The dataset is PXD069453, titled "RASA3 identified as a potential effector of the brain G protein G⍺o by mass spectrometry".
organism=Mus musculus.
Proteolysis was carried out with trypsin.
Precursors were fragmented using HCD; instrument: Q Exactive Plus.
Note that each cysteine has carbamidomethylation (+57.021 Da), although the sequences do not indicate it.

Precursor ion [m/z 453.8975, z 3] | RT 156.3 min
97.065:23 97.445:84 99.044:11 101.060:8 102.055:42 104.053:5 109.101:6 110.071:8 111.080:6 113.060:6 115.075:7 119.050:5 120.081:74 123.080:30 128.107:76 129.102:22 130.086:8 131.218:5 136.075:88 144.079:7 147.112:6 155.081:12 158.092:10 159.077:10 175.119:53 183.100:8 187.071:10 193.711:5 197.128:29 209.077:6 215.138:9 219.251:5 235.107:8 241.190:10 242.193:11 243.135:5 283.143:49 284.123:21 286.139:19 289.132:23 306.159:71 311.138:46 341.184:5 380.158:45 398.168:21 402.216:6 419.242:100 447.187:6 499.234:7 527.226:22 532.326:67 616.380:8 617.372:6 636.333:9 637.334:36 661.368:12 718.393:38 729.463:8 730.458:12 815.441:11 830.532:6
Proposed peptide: YFSFPGELLMR (confidence 99%)
Formula: C65H94N14O16S | Error: +1.0 ppm | Explained intensity: 63% | Measured neutral mass: 1358.671 Da
Fragment annotation:
97.065 23 ?
97.445 84 ?
99.044 11 ?
101.060 8 ?
102.055 42 immonium E
104.053 5 immonium M
109.101 6 ?
110.071 8 ?
111.080 6 ?
113.060 6 ?
115.075 7 ?
119.050 5 ?
120.081 74 immonium F
123.080 30 ?
128.107 76 ?
129.102 22 ?
130.086 8 ?
131.218 5 ?
136.075 88 immonium Y
144.079 7 ?
147.112 6 ?
155.081 12 int. PG
158.092 10 y(1)-NH3
159.077 10 int. GE-CO
175.119 53 y(1)
183.100 8 ?
187.071 10 int. GE
193.711 5 ?
197.128 29 ?
209.077 6 ?
215.138 9 int. EL-CO
219.251 5 ?
235.107 8 int. FS
241.190 10 ?
242.193 11 ?
243.135 5 int. EL
283.143 49 a(2)
284.123 21 int. PGE
286.139 19 ?
289.132 23 y(2)-NH3
306.159 71 y(2)
311.138 46 b(2)
341.184 5 ?
380.158 45 b(3)-H2O
398.168 21 b(3)
402.216 6 y(3)-NH3
419.242 100 y(3)
447.187 6 ?
499.234 7 ?
527.226 22 b(4)-H2O
532.326 67 y(4)
616.380 8 ?
617.372 6 ?
636.333 9 ?
637.334 36 ?
661.368 12 y(5)
718.393 38 y(6)
729.463 8 ?
730.458 12 ?
815.441 11 y(7)
830.532 6 ?